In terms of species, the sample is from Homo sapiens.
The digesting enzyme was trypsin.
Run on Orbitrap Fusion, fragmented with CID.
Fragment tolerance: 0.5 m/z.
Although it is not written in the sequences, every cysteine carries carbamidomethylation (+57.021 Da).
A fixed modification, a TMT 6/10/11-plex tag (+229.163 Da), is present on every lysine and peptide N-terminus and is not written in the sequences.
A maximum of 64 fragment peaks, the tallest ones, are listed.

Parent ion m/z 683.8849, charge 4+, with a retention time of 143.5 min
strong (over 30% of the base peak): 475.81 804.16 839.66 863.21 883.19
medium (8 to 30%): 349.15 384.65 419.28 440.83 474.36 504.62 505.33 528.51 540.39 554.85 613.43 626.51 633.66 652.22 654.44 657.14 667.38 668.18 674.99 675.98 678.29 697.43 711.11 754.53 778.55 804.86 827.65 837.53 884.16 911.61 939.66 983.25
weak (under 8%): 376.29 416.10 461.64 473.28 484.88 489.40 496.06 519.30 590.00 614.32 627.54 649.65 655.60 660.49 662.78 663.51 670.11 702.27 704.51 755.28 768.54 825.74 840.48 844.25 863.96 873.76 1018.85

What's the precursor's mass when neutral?
Mass (neutral) 2731.510 Da, computed as (m/z − 1.00728) × 4.

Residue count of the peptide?
25 residues.

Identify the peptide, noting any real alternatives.
SVPLAASISAVSLEVAQPGPSNRPR
Chance of being right: 99%

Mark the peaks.
y(8)++	440.83
y(10)++	540.39
y(11)++	590.00
b(4)	626.51
b(4) 13C	627.54
y(12)++	654.44
b(12)++	657.14
b(5)	697.43
y(13)++	711.11
y(14)++	754.53
b(6)	768.54
y(15)++	804.16
b(15)++	827.65
b(7)-H2O	837.53
y(16)++	839.66
b(16)++	863.21
y(17)++	883.19
y(18)++	939.66
y(19)++	983.25
y(20)++	1018.85

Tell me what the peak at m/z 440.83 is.
m/z 440.83 is identified as y(8)++, representing the last 8 residues (PGPSNRPR), charge 2+.

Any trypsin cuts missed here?
It has none.

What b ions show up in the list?
b4, b5, b6, b12, b15 and b16.

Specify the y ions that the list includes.
y8, y10, y11, y12, y13, y14, y15, y16, y17, y18, y19 and y20.